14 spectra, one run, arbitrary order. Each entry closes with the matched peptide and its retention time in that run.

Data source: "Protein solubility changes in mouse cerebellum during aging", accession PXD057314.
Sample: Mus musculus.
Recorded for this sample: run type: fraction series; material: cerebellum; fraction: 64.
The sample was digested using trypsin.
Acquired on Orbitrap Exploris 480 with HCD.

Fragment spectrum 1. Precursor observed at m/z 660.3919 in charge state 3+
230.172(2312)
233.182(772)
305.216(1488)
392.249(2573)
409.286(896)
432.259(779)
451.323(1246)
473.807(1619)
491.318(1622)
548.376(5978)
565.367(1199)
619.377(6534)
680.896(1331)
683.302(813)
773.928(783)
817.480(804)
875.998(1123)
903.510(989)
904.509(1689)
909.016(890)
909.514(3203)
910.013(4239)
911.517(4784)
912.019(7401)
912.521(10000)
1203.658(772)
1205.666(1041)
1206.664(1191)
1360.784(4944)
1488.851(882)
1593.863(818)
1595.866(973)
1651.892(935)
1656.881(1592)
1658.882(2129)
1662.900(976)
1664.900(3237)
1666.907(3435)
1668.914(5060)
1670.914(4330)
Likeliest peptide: [+304.2071]-SVQPTSEERIPK[+304.2071] - confident
Labelled peaks: intact tag at 305.216; b1 at 392.249; y4^2 at 409.286; y1 at 451.323; y5^2 at 473.807; b2 at 491.318; y2 at 548.376; b3 at 619.377; y9^2 at 680.896; b5 at 817.480; b6 at 904.509; y9 at 1360.784; y10 at 1488.851
RT: 54.3 min

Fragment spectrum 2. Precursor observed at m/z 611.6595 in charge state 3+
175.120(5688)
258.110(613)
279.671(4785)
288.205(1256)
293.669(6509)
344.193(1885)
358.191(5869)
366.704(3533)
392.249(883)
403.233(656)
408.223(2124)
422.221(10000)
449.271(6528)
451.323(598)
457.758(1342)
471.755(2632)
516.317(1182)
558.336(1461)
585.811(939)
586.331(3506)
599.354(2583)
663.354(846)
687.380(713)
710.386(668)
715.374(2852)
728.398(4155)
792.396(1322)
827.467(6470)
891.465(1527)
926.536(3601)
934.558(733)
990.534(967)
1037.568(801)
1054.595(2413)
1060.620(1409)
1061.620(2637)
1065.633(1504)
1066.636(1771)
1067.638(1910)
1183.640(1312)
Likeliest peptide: [+304.2071]-SGHEQVVEM[+15.9949]LLDR - confident
Labelled peaks: y1 at 175.120; int(EQ) at 258.110; b3^2 at 293.669; b4^2 at 358.191; b1 at 392.249; y3 at 403.233; b5^2 at 422.221; b2 at 449.271; b6^2 at 471.755; y4 at 516.317; a3 at 558.336; b8^2 at 585.811; b3 at 586.331; y5-CH4SO at 599.354; y5 at 663.354; a4 at 687.380; b4 at 715.374; y6-CH4SO at 728.398; y6 at 792.396; y7-CH4SO at 827.467; y7 at 891.465; y8-CH4SO at 926.536; y8 at 990.534; y9-CH4SO at 1054.595; y10-CH4SO at 1183.640
RT: 82.5 min

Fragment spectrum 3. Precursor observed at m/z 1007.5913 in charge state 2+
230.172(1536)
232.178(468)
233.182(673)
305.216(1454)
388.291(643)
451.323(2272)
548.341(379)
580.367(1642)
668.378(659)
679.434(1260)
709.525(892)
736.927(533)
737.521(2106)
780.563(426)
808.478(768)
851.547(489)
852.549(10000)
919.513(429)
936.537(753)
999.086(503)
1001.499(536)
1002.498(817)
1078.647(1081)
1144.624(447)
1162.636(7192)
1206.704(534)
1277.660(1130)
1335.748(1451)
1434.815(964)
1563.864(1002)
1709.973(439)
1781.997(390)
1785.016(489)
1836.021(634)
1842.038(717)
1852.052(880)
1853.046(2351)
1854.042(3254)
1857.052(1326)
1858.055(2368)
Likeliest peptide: [+304.2071]-K[+304.2071]DPEQEVEK[+304.2071] - confident
Labelled peaks: intact tag at 305.216; y1 at 451.323; y2 at 580.367; b6^2 at 668.378; y3 at 679.434; a1 at 709.525; b1 at 737.521; y4 at 808.478; b2 at 852.549; y5-NH3 at 919.513; y5 at 936.537; prec-NH3^2 at 999.086; b4 at 1078.647; y7-H2O at 1144.624; y7 at 1162.636; b5 at 1206.704; y8 at 1277.660; b6 at 1335.748; b7 at 1434.815; b8 at 1563.864
RT: 53.1 min

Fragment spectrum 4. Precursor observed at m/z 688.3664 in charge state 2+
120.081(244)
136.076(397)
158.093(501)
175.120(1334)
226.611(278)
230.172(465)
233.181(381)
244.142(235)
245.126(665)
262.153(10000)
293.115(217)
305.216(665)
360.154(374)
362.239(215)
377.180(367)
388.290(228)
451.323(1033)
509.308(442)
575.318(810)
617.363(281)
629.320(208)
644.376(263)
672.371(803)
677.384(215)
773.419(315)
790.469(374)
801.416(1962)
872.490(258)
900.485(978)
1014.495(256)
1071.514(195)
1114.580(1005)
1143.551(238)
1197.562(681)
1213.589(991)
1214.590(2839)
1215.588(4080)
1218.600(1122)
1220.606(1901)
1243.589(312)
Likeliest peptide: [+304.2071]-GFYEVVDSR - confident
Labelled peaks: imm. F at 120.081; imm. Y at 136.076; y1-NH3 at 158.093; y1 at 175.120; y2-H2O at 244.142; y2-NH3 at 245.126; y2 at 262.153; int(YE) at 293.115; intact tag at 305.216; y3-NH3 at 360.154; b1 at 362.239; y3 at 377.180; b2 at 509.308; y5 at 575.318; a3 at 644.376; b3 at 672.371; a4 at 773.419; b4 at 801.416; a5 at 872.490; b5 at 900.485; y8 at 1014.495; b7 at 1114.580
RT: 80.7 min

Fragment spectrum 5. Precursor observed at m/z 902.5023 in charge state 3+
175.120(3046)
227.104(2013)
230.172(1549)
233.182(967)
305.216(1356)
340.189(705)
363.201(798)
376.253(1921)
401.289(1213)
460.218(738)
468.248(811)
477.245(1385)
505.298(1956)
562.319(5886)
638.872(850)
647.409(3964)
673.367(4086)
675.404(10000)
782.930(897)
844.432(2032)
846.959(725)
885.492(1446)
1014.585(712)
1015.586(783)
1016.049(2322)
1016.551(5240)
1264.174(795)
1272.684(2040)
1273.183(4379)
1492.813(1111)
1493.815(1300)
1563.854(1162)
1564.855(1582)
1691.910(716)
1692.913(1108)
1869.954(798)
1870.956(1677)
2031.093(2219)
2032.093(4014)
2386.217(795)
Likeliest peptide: [+304.2071]-AEGIPELQASEK[+304.2071]GNPVNSTR - confident
Labelled peaks: y1 at 175.120; int(PE) at 227.104; intact tag at 305.216; int(IPE) at 340.189; y3 at 363.201; b1 at 376.253; y4-NH3 at 460.218; int(PELQ) at 468.248; y4 at 477.245; b2 at 505.298; b3 at 562.319; y9^2 at 638.872; a4 at 647.409; y6 at 673.367; b4 at 675.404; y8 at 844.432; b7 at 1014.585; b7+i at 1015.586; y16^2 at 1016.049; y16^2+i at 1016.551; y11 at 1492.813; y11+i at 1493.815; y12 at 1563.854; y12+i at 1564.855; y13 at 1691.910; y13+i at 1692.913; y16 at 2031.093; y16+i at 2032.093
RT: 84.8 min

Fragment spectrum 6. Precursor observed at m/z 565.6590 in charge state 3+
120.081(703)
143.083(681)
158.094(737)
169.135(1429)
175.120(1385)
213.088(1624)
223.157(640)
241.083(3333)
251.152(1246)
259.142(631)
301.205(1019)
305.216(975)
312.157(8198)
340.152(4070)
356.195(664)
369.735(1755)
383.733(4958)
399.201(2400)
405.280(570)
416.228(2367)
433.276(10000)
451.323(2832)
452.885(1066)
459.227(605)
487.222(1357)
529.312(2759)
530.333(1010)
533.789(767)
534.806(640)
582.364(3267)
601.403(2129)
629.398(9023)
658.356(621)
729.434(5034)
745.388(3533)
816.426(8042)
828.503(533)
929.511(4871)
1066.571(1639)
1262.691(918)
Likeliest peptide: [+304.2071]-QPVHLASELPSGR - confident
Labelled peaks: y1-NH3 at 158.094; y1 at 175.120; int(HL-CO) at 223.157; int(HL) at 251.152; intact tag at 305.216; y10^3 at 356.195; b4^2 at 383.733; y4-NH3 at 399.201; a1 at 405.280; y4 at 416.228; b1 at 433.276; y5 at 529.312; b2 at 530.333; y10^2 at 533.789; a3 at 601.403; b3 at 629.398; y6 at 658.356; y7 at 745.388; y8 at 816.426; y9 at 929.511; y10 at 1066.571; y12 at 1262.691
RT: 61.1 min

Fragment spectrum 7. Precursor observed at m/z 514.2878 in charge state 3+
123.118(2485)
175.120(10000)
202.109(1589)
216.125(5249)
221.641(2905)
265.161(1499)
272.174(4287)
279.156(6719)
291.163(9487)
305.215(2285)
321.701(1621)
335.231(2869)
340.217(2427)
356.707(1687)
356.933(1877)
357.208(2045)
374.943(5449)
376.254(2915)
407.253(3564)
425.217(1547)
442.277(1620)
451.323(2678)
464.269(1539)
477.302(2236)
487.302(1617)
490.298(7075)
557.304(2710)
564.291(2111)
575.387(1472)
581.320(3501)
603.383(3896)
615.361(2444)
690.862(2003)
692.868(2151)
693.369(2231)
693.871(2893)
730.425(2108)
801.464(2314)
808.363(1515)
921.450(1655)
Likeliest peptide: [+304.2071]-ANILEDSYRR - confident
Labelled peaks: y1 at 175.120; y4^2 at 291.163; intact tag at 305.215; b1 at 376.254; b2 at 490.298; y4-NH3 at 564.291; a3 at 575.387; y4 at 581.320; b3 at 603.383; y6-NH3 at 808.363; y7-NH3 at 921.450
RT: 52.1 min

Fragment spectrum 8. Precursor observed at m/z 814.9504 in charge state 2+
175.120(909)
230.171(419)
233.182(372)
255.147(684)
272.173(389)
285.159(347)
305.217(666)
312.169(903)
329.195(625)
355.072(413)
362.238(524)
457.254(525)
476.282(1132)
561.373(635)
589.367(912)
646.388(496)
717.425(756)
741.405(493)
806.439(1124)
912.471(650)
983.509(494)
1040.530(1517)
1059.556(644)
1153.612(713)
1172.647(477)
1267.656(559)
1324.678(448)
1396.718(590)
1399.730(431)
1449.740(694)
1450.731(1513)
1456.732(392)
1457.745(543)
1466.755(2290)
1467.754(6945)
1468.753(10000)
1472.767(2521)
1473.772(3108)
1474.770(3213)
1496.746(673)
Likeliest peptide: [+304.2071]-GNLGAGNGNLQGPR - confident
Labelled peaks: y1 at 175.120; y2-NH3 at 255.147; y2 at 272.173; int(NLG) at 285.159; intact tag at 305.217; y3-NH3 at 312.169; y3 at 329.195; b1 at 362.238; y4 at 457.254; b2 at 476.282; a3 at 561.373; b3 at 589.367; b4 at 646.388; b5 at 717.425; y7 at 741.405; prec-NH3^2 at 806.439; y9 at 912.471; y10 at 983.509; y11 at 1040.530; b9 at 1059.556; y12 at 1153.612; b10 at 1172.647; y13 at 1267.656
RT: 43.8 min

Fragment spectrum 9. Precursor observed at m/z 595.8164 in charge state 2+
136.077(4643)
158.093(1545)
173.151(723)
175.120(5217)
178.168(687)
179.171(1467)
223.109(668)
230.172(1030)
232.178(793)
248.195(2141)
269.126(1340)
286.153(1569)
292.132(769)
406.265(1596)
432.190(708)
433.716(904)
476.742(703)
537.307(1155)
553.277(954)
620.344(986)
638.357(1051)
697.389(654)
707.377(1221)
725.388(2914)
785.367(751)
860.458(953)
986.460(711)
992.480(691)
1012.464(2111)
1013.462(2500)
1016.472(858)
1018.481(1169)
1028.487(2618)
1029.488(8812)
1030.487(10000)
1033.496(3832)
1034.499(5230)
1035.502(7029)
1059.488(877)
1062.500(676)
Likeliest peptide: [+304.2071]-TMTSYQR - confident
Labelled peaks: imm. Y at 136.077; y1-NH3 at 158.093; y1 at 175.120; y2-NH3 at 286.153; b1 at 406.265; b2 at 537.307; y4 at 553.277; b3-H2O at 620.344; b3 at 638.357; a4 at 697.389; b4-H2O at 707.377; b4 at 725.388; y6 at 785.367
RT: 24.2 min

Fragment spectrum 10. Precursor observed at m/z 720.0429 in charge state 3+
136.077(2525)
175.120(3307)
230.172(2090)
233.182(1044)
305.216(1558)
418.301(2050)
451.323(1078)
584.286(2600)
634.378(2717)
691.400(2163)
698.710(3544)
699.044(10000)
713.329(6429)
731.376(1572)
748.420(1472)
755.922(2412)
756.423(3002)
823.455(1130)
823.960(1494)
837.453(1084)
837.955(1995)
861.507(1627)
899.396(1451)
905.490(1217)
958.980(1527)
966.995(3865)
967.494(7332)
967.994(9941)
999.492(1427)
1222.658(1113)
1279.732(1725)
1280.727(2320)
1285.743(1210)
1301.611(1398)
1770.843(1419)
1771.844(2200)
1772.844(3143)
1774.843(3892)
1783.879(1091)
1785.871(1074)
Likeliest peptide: [+304.2071]-LTDK[+304.2071]EADEYYM[+15.9949]R - confident
Labelled peaks: imm. Y at 136.077; y1 at 175.120; intact tag at 305.216; b1 at 418.301; y4-CH4SO at 584.286; b3 at 634.378; b7^2 at 691.400; prec-CH4SO^3 at 698.710; y5-CH4SO at 713.329; b8^2 at 755.922; b8^2+i at 756.423; b9^2 at 837.453; b9^2+i at 837.955; y7-CH4SO at 899.396
RT: 66.8 min

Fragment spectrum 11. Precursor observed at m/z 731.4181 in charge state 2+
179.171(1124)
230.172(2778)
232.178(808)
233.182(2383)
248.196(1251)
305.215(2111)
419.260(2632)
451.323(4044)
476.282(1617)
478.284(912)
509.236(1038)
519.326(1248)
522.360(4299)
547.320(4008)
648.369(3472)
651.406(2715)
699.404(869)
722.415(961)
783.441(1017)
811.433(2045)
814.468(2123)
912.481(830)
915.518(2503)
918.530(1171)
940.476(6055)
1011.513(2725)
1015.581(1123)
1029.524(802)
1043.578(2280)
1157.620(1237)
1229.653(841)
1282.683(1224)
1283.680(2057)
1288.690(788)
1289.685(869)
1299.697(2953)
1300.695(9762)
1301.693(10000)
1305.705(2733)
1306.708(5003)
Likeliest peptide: [+304.2071]-NGATYEAK[+304.2071] - confident
Labelled peaks: intact tag at 305.215; b1 at 419.260; y1 at 451.323; b2 at 476.282; a3 at 519.326; y2 at 522.360; b3 at 547.320; b4 at 648.369; y3 at 651.406; prec-H2O^2 at 722.415; a5 at 783.441; b5 at 811.433; y4 at 814.468; a6 at 912.481; y5 at 915.518; b6 at 940.476; b7 at 1011.513; y7 at 1043.578
RT: 36.6 min

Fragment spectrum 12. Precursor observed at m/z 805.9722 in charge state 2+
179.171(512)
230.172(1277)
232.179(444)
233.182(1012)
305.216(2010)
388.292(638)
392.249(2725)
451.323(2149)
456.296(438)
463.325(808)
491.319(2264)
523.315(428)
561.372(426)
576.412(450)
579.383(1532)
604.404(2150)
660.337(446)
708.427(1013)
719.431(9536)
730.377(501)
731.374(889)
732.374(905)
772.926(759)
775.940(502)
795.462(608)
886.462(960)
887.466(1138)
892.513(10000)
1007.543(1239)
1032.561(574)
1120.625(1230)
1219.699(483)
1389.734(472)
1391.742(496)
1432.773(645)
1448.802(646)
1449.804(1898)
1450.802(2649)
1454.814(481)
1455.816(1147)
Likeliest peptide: [+304.2071]-SVIDPSEQK[+304.2071] - confident
Labelled peaks: intact tag at 305.216; b1 at 392.249; y1 at 451.323; a2 at 463.325; b2 at 491.319; y2-H2O at 561.372; a3 at 576.412; y2 at 579.383; b3 at 604.404; y3 at 708.427; b4 at 719.431; y4 at 795.462; y5 at 892.513; y6 at 1007.543; b7 at 1032.561; y7 at 1120.625; y8 at 1219.699
RT: 63.1 min

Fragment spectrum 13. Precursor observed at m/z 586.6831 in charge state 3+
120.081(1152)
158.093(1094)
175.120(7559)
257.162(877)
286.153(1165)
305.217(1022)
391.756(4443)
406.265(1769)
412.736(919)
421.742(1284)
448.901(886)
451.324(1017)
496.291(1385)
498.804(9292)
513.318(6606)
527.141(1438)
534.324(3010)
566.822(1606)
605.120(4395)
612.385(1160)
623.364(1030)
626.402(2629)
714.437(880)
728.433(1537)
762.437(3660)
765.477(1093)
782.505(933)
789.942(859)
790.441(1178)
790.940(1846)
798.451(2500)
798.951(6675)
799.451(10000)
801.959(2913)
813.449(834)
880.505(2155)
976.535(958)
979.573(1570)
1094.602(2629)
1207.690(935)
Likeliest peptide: [+304.2071]-TQIDVDRIPLQR - confident
Labelled peaks: y1-NH3 at 158.093; y1 at 175.120; y4^2 at 257.162; y2-NH3 at 286.153; intact tag at 305.217; y6^2 at 391.756; b1 at 406.265; y4-NH3 at 496.291; y8^2 at 498.804; y4 at 513.318; b2 at 534.324; b7^2 at 566.822; b8^2 at 623.364; y5 at 626.402; b10^2 at 728.433; b4 at 762.437; y6-NH3 at 765.477; y6 at 782.505; y7-NH3 at 880.505; b6 at 976.535; y8-NH3 at 979.573; y9-NH3 at 1094.602; y10-NH3 at 1207.690
RT: 78.6 min

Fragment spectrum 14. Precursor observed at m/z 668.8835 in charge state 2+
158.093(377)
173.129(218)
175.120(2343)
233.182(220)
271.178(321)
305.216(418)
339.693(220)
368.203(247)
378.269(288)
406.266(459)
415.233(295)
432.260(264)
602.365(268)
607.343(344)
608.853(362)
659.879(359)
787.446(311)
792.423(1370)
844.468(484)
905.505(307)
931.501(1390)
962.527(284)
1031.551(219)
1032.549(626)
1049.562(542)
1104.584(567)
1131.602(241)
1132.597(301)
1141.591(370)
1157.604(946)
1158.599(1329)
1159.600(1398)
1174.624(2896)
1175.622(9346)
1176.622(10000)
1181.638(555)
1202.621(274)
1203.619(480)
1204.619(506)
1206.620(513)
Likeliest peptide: [+304.2071]-TSGGAGGLGSLR - confident
Labelled peaks: y1-NH3 at 158.093; y1 at 175.120; y2-NH3 at 271.178; intact tag at 305.216; a1 at 378.269; b1 at 406.266; y4-NH3 at 415.233; y4 at 432.260; y6 at 602.365; b4 at 607.343; prec-H2O^2 at 659.879; y9 at 787.446; b7 at 792.423; y10 at 844.468; b8 at 905.505; y11 at 931.501; b9 at 962.527; b10-H2O at 1031.551; b10 at 1049.562
RT: 48.1 min